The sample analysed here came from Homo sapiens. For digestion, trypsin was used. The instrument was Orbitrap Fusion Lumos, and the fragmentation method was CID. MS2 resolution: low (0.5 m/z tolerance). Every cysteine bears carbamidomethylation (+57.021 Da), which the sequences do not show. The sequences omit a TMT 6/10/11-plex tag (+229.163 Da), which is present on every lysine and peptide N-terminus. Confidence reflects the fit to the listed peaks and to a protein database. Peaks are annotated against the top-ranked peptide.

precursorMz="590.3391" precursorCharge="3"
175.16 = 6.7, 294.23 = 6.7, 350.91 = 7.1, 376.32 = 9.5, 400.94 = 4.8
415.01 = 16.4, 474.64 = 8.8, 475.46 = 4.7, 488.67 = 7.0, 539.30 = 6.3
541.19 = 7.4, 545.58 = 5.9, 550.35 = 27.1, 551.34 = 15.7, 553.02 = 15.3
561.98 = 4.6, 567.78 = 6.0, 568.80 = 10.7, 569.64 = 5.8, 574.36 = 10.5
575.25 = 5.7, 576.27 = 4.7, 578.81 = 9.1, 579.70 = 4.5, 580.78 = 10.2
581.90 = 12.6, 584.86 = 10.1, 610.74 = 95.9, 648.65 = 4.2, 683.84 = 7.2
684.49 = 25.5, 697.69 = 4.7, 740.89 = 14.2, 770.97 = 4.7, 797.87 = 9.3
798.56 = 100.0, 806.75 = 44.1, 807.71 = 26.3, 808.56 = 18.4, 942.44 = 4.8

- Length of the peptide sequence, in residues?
  10 residues.

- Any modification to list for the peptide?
  The answer is no.

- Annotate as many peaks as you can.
  610.74 [b6^2], 550.35 [y4], 415.01 [b3^2], 553.02 [b5^2], 740.89 [b8^2], 797.87 [b9^2], 683.84 [b7^2], 350.91 [b2^2], 294.23 [b1^2], 175.16 [y1]

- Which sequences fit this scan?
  {"KLQFEDFIDR": "99%"}

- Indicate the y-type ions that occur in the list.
  y1 and y4.

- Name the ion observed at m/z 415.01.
  Peak m/z 415.01 -> b3^2: the first 3 residues (KLQ), charge 2+.

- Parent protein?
  TIMELESS-interacting protein (TIPIN, Q9BVW5), residues 117 to 126.

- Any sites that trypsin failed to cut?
  1 missed, following K1.